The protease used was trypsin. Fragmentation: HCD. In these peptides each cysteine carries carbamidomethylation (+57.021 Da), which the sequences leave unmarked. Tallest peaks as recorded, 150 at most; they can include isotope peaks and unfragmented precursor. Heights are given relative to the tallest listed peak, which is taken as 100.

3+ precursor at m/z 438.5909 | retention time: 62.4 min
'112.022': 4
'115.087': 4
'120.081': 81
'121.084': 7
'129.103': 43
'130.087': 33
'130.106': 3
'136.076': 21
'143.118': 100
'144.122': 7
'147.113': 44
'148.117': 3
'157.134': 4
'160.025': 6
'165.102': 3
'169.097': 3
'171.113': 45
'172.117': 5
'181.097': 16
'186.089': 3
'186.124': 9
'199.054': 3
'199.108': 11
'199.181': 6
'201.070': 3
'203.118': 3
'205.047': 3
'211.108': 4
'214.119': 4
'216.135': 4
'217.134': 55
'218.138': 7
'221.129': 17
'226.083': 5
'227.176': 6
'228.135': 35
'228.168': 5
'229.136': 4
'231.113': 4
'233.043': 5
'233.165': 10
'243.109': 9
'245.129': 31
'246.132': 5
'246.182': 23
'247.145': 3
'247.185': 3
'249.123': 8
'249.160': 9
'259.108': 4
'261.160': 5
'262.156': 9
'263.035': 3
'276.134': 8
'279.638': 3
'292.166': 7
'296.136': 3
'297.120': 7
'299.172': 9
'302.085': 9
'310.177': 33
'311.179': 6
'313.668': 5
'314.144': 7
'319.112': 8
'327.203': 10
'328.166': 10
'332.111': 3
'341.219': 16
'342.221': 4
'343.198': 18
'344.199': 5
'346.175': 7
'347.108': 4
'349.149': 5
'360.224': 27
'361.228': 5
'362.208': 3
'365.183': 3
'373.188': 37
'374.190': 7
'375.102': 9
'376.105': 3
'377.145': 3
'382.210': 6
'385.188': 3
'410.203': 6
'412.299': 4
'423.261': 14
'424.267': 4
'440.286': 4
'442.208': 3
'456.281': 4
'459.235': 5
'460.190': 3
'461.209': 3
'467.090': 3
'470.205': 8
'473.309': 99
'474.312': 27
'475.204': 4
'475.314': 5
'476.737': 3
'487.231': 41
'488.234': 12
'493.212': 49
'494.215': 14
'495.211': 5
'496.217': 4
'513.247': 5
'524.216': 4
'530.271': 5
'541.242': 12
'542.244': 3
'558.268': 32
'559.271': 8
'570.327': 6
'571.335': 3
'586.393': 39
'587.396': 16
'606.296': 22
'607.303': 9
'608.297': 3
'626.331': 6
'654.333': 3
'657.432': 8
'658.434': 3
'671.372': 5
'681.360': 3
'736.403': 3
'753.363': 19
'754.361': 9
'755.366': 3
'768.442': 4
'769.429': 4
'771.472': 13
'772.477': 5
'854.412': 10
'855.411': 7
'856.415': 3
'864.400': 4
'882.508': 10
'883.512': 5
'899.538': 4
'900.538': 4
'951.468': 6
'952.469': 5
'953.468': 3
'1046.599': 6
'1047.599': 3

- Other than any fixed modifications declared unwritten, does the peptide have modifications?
  The answer is no.

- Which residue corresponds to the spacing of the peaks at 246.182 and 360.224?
  The residue mass of asparagine (N) is 114.043, which matches the gap of 114.042.

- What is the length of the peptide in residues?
  The peptide is 12 residues long.

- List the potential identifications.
  AVPFQNAILNVK (confident)

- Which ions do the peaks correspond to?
  120.081 imm(F), 121.084 imm(F) isotope, 129.103 y1-H2O, 130.087 y1-NH3, 130.106 y1-H2O isotope, 143.118 a2, 144.122 a2 isotope, 147.113 y1, 148.117 y1 isotope, 171.113 b2, 172.117 b2 isotope, 246.182 y2, 247.185 y2 isotope, 299.172 int NAI, 314.144 int QNA, 327.203 int LNV, 341.219 int ILN, 342.221 int ILN isotope, 343.198 y3-NH3, 344.199 int VPF, 360.224 y3, 361.228 y3 isotope, 373.188 int PFQ, 374.190 int PFQ isotope, 440.286 int ILNV, 456.281 y4-NH3, 473.309 y4, 474.312 y4 isotope, 475.314 y4 2nd isotope, 487.231 int PFQN, 488.234 int PFQN isotope, 558.268 int PFQNA, 559.271 int PFQNA isotope, 586.393 y5, 587.396 y5 isotope, 657.432 y6, 658.434 y6 isotope, 771.472 y7, 772.477 y7 isotope, 882.508 y8-NH3, 883.512 y8-NH3 isotope, 899.538 y8, 900.538 y8 isotope, 1046.599 y9, 1047.599 y9 isotope

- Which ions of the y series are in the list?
  y1, y2, y3, y4, y5, y6, y7, y8 and y9.